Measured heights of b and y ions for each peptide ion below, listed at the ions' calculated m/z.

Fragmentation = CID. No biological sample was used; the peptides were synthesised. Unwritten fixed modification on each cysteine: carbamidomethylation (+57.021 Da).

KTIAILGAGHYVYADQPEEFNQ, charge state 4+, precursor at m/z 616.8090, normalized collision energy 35
230.150 1 b2
261.119 2 y2
264.181 1 b5++
320.723 1 b6++
321.531 1 b10+++
343.234 1 b3
349.234 1 b7++
375.885 1 b11+++
408.188 2 y3
413.263 1 b9++
414.271 1 b4
463.263 5 b13+++
481.793 2 b10++
486.942 10 b14+++
525.284 17 b15+++
527.355 4 b5
537.230 3 y4
563.324 5 b11++
567.970 14 b16+++
600.321 33 b17+++
640.439 3 b6
643.335 4 b18+++
666.273 4 y5
694.390 48 b13++
697.461 4 b7
729.909 64 b14++
735.372 15 b20+++
763.326 53 y6
773.387 55 b21+++
787.422 33 b15++
820.355 1 y13++
825.519 2 b9
848.866 1 y14++
851.452 100 b16++
884.384 6 y15++
891.384 2 y7
899.978 1 b17++
912.895 1 y16++
962.578 1 b10
964.499 4 b18++
969.437 1 y17++
1006.411 1 y8
1029.021 12 b19++
1061.497 1 y19++
1077.448 1 y9
1102.555 1 b20++
1125.641 1 b11
1159.576 1 b21++
1168.563 1 y21++
1224.710 1 b12
1339.580 1 y11
1387.773 1 b13
1573.837 1 b15

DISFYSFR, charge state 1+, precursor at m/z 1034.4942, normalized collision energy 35
316.150 1 b3
322.187 1 y2
409.219 1 y3
463.219 1 b4
572.283 1 y4
626.282 1 b5
713.314 1 b6
719.351 2 y5
806.383 3 y6
860.383 1 b7
919.467 100 y7

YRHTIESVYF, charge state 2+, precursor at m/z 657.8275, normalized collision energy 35
320.172 3 b2
329.150 34 y2
336.185 1 b5++
400.706 2 b6++
428.218 1 y3
444.222 8 b7++
457.231 1 b3
493.756 30 b8++
498.245 1 y8++
515.250 2 y4
558.278 2 b4
575.288 100 b9++
644.293 3 y5
671.362 8 b5
757.377 1 y6
800.405 10 b6
858.424 1 y7
887.437 4 b7
986.505 56 b8
995.483 3 y8
1149.569 3 b9
1151.584 1 y9

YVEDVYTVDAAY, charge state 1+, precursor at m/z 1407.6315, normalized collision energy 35
392.182 1 b3
507.209 6 b4
606.277 10 b5
639.298 3 y6
769.340 12 b6
802.362 11 y7
870.388 14 b7
901.430 2 y8
969.456 40 b8
1016.457 1 y9
1084.483 18 b9
1145.500 2 y10
1155.520 36 b10
1226.558 100 b11
1244.568 1 y11

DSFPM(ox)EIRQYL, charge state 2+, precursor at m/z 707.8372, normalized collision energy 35
295.165 4 y2
350.135 1 b3
423.224 3 y3
447.187 1 b4
484.747 1 y7++
496.729 1 b8++
533.273 100 y8++
560.758 9 b9++
579.325 34 y4
594.223 2 b5
606.808 33 y9++
642.290 51 b10++
650.324 2 y10++
692.409 5 y5
723.265 2 b6
821.452 3 y6
836.349 14 b7
992.451 7 b8
1065.540 18 y8
1120.509 10 b9
1212.608 1 y9
1283.573 1 b10

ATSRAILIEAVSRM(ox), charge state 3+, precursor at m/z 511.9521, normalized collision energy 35
166.053 9 y1
173.092 1 b2
205.097 1 y3++
244.135 1 b5++
254.631 3 y4++
260.124 1 b3
290.150 4 y5++
322.154 13 y2
357.219 5 b7++
409.186 40 y3
411.213 9 y7++
413.761 16 b8++
416.225 1 b4
467.755 3 y8++
478.282 29 b9++
508.255 1 y4
524.297 1 y9++
559.816 1 y10++
563.335 19 b11++
579.292 28 y5
600.346 8 b6
606.851 17 b12++
637.866 1 y11++
681.382 2 y12++
684.902 100 b13++
708.334 18 y6
713.430 15 b7
731.906 1 y13++
821.419 2 y7
826.515 11 b8
934.503 1 y8
955.557 3 b9
1026.594 3 b10

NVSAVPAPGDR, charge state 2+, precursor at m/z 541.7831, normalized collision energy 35
175.119 1 y1
214.119 8 b2
258.132 1 y5++
290.146 1 y2
301.151 1 b3
306.659 1 y6++
347.167 1 y3
356.193 1 y7++
372.188 7 b4
391.711 1 y8++
435.227 1 y9++
444.220 5 y4
471.256 56 b5
484.762 1 y10++
515.257 1 y5
568.309 1 b6
612.310 100 y6
639.346 3 b7
711.378 12 y7
736.399 1 b8
782.416 5 y8
869.448 30 y9
908.447 1 b10

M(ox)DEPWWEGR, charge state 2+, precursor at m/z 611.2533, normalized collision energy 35
175.119 1 y1
232.140 12 y2
263.070 21 b2
274.135 1 y4++
361.183 21 y3
367.174 1 y5++
392.112 43 b3
415.701 3 y6++
480.222 2 y7++
489.165 2 b4
537.736 1 y8++
547.262 22 y4
675.244 7 b5
733.342 5 y5
830.394 100 y6
861.324 11 b6
959.437 11 y7
990.366 10 b7
1047.388 1 b8
1074.464 2 y8

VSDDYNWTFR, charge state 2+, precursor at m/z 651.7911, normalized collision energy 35
187.108 6 b2
302.135 8 b3
322.187 37 y2
362.182 1 y5++
417.162 22 b4
423.235 100 y3
443.714 3 y6++
501.227 2 y7++
558.741 8 y8++
580.225 25 b5
602.257 35 y9++
609.314 71 y4
694.268 21 b6
723.357 95 y5
880.347 26 b7
886.421 60 y6
981.395 11 b8
1001.448 35 y7
1116.474 90 y8
1128.463 3 b9
1203.506 31 y9

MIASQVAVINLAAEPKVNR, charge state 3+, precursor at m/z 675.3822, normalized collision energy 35
245.132 5 b2
289.162 1 y2
307.193 1 y5++
316.169 3 b3
371.714 1 y6++
388.230 1 y3
403.201 1 b4
407.233 1 y7++
499.293 1 y9++
516.325 1 y4
531.260 3 b5
556.315 4 y10++
612.857 9 y11++
613.378 6 y5
630.328 8 b6
662.391 13 y12++
697.909 39 y13++
701.365 2 b7
742.421 1 y6
747.444 27 y14++
800.433 2 b8
811.473 14 y15++
813.458 1 y7
818.958 1 b16++
854.989 25 y16++
868.492 1 b17++
884.495 1 y8
890.507 100 y17++
913.518 2 b9
925.514 1 b18++
947.049 6 y18++
997.579 1 y9
1027.560 1 b10
1111.622 1 y10
1140.645 1 b11
1211.682 1 b12
1224.706 1 y11
1282.719 1 b13
1493.880 1 y14

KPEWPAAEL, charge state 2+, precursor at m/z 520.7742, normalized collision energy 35
226.155 2 b2
261.145 7 y2
271.142 1 b4++
319.668 1 b5++
332.182 3 y3
355.187 3 b6++
355.198 3 b3
390.706 10 b7++
403.219 1 y4
455.227 100 b8++
500.271 21 y5
541.277 25 b4
638.330 1 b5
686.351 3 y6
709.367 13 b6
780.404 38 b7
815.393 1 y7
909.446 49 b8
912.446 1 y8

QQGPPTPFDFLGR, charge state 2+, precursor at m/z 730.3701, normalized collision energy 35
232.140 6 y2
257.124 3 b2
314.146 1 b3
345.224 4 y3
411.199 1 b4
492.293 10 y4
508.251 1 b5
525.274 1 y9++
573.801 56 y10++
602.311 28 y11++
607.320 6 y5
609.299 4 b6
666.341 2 y12++
754.388 1 y6
851.441 100 y7
853.420 1 b8
952.489 3 y8
968.447 2 b9
1049.542 8 y9
1115.516 1 b10
1146.594 9 y10
1203.616 14 y11
1228.600 2 b11
1285.621 1 b12
1331.674 1 y12